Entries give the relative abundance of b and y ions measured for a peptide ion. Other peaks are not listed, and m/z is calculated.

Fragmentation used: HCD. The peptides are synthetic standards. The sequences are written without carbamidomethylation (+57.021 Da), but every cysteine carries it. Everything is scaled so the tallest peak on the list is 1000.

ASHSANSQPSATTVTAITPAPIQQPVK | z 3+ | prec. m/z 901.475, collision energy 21
147.11 Th, 23 "y(1)"
343.23 Th, 70 "y(3)"
405.25 Th, 12 "y(7)++"
489.29 Th, 163 "y(9)++"
539.82 Th, 105 "y(10)++"
599.35 Th, 12 "y(5)"
620.78 Th, 23 "b(13)++"
631.88 Th, 12 "y(12)++"
670.32 Th, 58 "b(14)++"
682.40 Th, 23 "y(13)++"
720.84 Th, 140 "b(15)++"
756.36 Th, 244 "b(16)++"
783.34 Th, 93 "b(8)"
809.49 Th, 116 "y(7)"
812.90 Th, 291 "b(17)++"
863.42 Th, 604 "b(18)++"
880.39 Th, 23 "b(9)"
947.47 Th, 35 "b(20)++"
960.54 Th, 47 "y(19)++"
977.58 Th, 1000 "y(9)"
1038.46 Th, 23 "b(11)"
1078.63 Th, 477 "y(10)"
1116.57 Th, 23 "b(23)++"
1139.51 Th, 23 "b(12)"
1180.60 Th, 35 "b(24)++"
1191.71 Th, 186 "y(11)"
1240.56 Th, 23 "b(13)"
1262.75 Th, 47 "y(12)"
1339.62 Th, 47 "b(14)"
1363.79 Th, 93 "y(13)"
1511.71 Th, 23 "b(16)"
1624.79 Th, 35 "b(17)"
1725.84 Th, 35 "b(18)"

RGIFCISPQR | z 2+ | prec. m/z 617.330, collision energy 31
175.12 Th, 1000 "y(1)"
214.13 Th, 30 "b(2)"
303.18 Th, 40 "y(2)"
317.66 Th, 30 "b(5)++"
327.21 Th, 70 "b(3)"
400.23 Th, 170 "y(3)"
417.72 Th, 120 "b(7)++"
466.24 Th, 30 "b(8)++"
474.28 Th, 100 "b(4)"
487.26 Th, 150 "y(4)"
600.35 Th, 180 "y(5)"
634.31 Th, 170 "b(5)"
747.40 Th, 320 "b(6)"
760.38 Th, 150 "y(6)"
834.43 Th, 900 "b(7)"
907.45 Th, 200 "y(7)"
931.48 Th, 30 "b(8)"
1020.53 Th, 90 "y(8)"
1059.54 Th, 520 "b(9)"
1077.55 Th, 570 "y(9)"

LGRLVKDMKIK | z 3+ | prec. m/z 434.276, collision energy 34
147.11 Th, 1000 "y(1)"
171.11 Th, 40 "b(2)"
260.17 Th, 50 "y(4)++"
260.20 Th, 260 "y(2)"
327.21 Th, 360 "b(3)"
334.23 Th, 30 "b(6)++"
381.73 Th, 30 "y(6)++"
388.29 Th, 170 "y(3)"
391.75 Th, 240 "b(7)++"
440.30 Th, 260 "b(4)"
519.33 Th, 200 "y(4)"
521.32 Th, 370 "b(9)++"
539.37 Th, 420 "b(5)"
577.86 Th, 80 "b(10)++"
594.37 Th, 250 "y(10)++"
634.36 Th, 370 "y(5)"
667.46 Th, 140 "b(6)"
762.45 Th, 110 "y(6)"
782.49 Th, 320 "b(7)"
913.53 Th, 120 "b(8)"
1041.62 Th, 70 "b(9)"

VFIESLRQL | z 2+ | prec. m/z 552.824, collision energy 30
132.10 Th, 20 "y(1)"
247.14 Th, 650 "b(2)"
260.16 Th, 10 "y(2)"
360.23 Th, 60 "b(3)"
416.26 Th, 70 "y(3)"
429.76 Th, 60 "y(7)++"
487.28 Th, 10 "b(8)++"
489.27 Th, 20 "b(4)"
503.29 Th, 10 "y(8)++"
529.35 Th, 80 "y(4)"
616.38 Th, 450 "y(5)"
745.42 Th, 800 "y(6)"
845.49 Th, 30 "b(7)"
858.50 Th, 1000 "y(7)"
973.55 Th, 10 "b(8)"
1005.57 Th, 140 "y(8)"

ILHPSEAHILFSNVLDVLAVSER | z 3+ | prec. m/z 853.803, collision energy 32
175.12 Th, 130 "y(1)"
227.18 Th, 60 "b(2)"
304.16 Th, 20 "y(2)"
364.23 Th, 1000 "b(3)"
391.19 Th, 160 "y(3)"
443.23 Th, 900 "b(8)++"
490.26 Th, 140 "y(4)"
499.77 Th, 440 "b(9)++"
556.32 Th, 310 "b(10)++"
561.30 Th, 320 "y(5)"
629.85 Th, 130 "b(11)++"
651.36 Th, 10 "y(12)++"
673.37 Th, 70 "b(12)++"
674.38 Th, 350 "y(6)"
677.36 Th, 30 "b(6)"
730.39 Th, 230 "b(13)++"
748.40 Th, 300 "b(7)"
773.45 Th, 330 "y(7)"
779.92 Th, 170 "b(14)++"
836.46 Th, 20 "b(15)++"
885.46 Th, 280 "b(8)"
888.48 Th, 490 "y(8)"
893.98 Th, 110 "b(16)++"
906.50 Th, 20 "y(16)++"
943.51 Th, 30 "b(17)++"
998.54 Th, 80 "b(9)"
1000.05 Th, 20 "b(18)++"
1001.56 Th, 680 "y(9)"
1098.59 Th, 170 "y(20)++"
1100.63 Th, 120 "y(10)"
1111.63 Th, 70 "b(10)"
1167.12 Th, 20 "y(21)++"
1214.67 Th, 130 "y(11)"
1258.69 Th, 20 "b(11)"
1301.71 Th, 240 "y(12)"
1448.77 Th, 220 "y(13)"
1459.77 Th, 20 "b(13)"
1561.86 Th, 140 "y(14)"
1674.94 Th, 30 "y(15)"

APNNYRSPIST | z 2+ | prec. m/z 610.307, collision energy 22
120.07 Th, 70 "y(1)"
169.10 Th, 90 "b(2)"
207.10 Th, 500 "y(2)"
283.14 Th, 40 "b(3)"
397.18 Th, 80 "b(4)"
417.23 Th, 100 "y(4)"
450.72 Th, 80 "b(8)++"
504.27 Th, 90 "y(5)"
507.26 Th, 1000 "b(9)++"
526.26 Th, 90 "y(9)++"
550.78 Th, 880 "b(10)++"
560.25 Th, 70 "b(5)"
574.79 Th, 800 "y(10)++"
660.37 Th, 130 "y(6)"
716.35 Th, 100 "b(6)"
803.38 Th, 100 "b(7)"
823.43 Th, 120 "y(7)"
937.47 Th, 100 "y(8)"
1013.52 Th, 460 "b(9)"
1051.52 Th, 180 "y(9)"
1100.55 Th, 50 "b(10)"

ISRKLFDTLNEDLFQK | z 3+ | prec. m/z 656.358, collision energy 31
147.11 Th, 400 "y(1)"
201.12 Th, 140 "b(2)"
275.17 Th, 230 "y(2)"
357.22 Th, 60 "b(3)"
373.24 Th, 110 "b(6)++"
422.24 Th, 340 "y(3)"
430.75 Th, 350 "b(7)++"
481.28 Th, 300 "b(8)++"
485.32 Th, 70 "b(4)"
535.32 Th, 240 "y(4)"
537.82 Th, 300 "b(9)++"
594.84 Th, 180 "b(10)++"
598.40 Th, 130 "b(5)"
650.35 Th, 640 "y(5)"
659.36 Th, 120 "b(11)++"
716.88 Th, 600 "b(12)++"
745.47 Th, 130 "b(6)"
773.42 Th, 300 "b(13)++"
779.39 Th, 390 "y(6)"
846.95 Th, 110 "b(14)++"
860.50 Th, 220 "b(7)"
893.44 Th, 1000 "y(7)"
910.98 Th, 70 "b(15)++"
927.49 Th, 90 "y(15)++"
961.55 Th, 170 "b(8)"
1006.52 Th, 160 "y(8)"
1074.63 Th, 100 "b(9)"
1107.57 Th, 130 "y(9)"
1222.59 Th, 40 "y(10)"

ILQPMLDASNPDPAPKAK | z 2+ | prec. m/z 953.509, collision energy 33
147.11 Th, 30 "y(1)"
218.15 Th, 70 "y(2)"
227.18 Th, 230 "b(2)"
346.24 Th, 20 "y(3)"
355.23 Th, 150 "b(3)"
443.30 Th, 500 "y(4)"
452.29 Th, 20 "b(4)"
514.33 Th, 50 "y(5)"
583.33 Th, 20 "b(5)"
611.39 Th, 1000 "y(6)"
662.35 Th, 20 "y(13)++"
726.41 Th, 20 "y(7)"
727.87 Th, 20 "y(14)++"
776.40 Th, 280 "y(15)++"
823.47 Th, 320 "y(8)"
840.42 Th, 10 "y(16)++"
937.51 Th, 100 "y(9)"
1024.54 Th, 140 "y(10)"
1095.58 Th, 220 "y(11)"
1210.61 Th, 260 "y(12)"
1323.69 Th, 160 "y(13)"
1454.73 Th, 80 "y(14)"
1551.78 Th, 570 "y(15)"
1679.84 Th, 20 "y(16)"

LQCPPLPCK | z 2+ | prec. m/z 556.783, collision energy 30
147.11 Th, 100 "y(1)"
242.15 Th, 640 "b(2)"
307.14 Th, 80 "y(2)"
356.20 Th, 110 "y(6)++"
402.18 Th, 290 "b(3)"
404.20 Th, 660 "y(3)"
436.21 Th, 120 "y(7)++"
500.24 Th, 20 "y(8)++"
517.28 Th, 40 "y(4)"
614.33 Th, 190 "y(5)"
709.37 Th, 50 "b(6)"
711.39 Th, 1000 "y(6)"
871.42 Th, 520 "y(7)"
999.48 Th, 10 "y(8)"

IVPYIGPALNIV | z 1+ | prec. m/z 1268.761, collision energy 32
213.16 Th, 110 "b(2)"
231.17 Th, 40 "y(2)"
310.21 Th, 120 "b(3)"
345.21 Th, 100 "y(3)"
458.30 Th, 80 "y(4)"
473.28 Th, 210 "b(4)"
586.36 Th, 130 "b(5)"
626.39 Th, 670 "y(6)"
643.38 Th, 120 "b(6)"
683.41 Th, 660 "y(7)"
796.49 Th, 260 "y(8)"
811.47 Th, 240 "b(8)"
924.56 Th, 160 "b(9)"
1038.60 Th, 200 "b(10)"
1056.61 Th, 1000 "y(10)"
1151.68 Th, 80 "b(11)"

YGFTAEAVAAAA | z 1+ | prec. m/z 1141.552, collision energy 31
221.09 Th, 110 "b(2)"
368.16 Th, 310 "b(3)"
469.21 Th, 330 "b(4)"
540.25 Th, 490 "b(5)"
669.29 Th, 380 "b(6)"
740.33 Th, 1000 "b(7)"
839.39 Th, 390 "b(8)"
910.43 Th, 390 "b(9)"
981.47 Th, 120 "b(10)"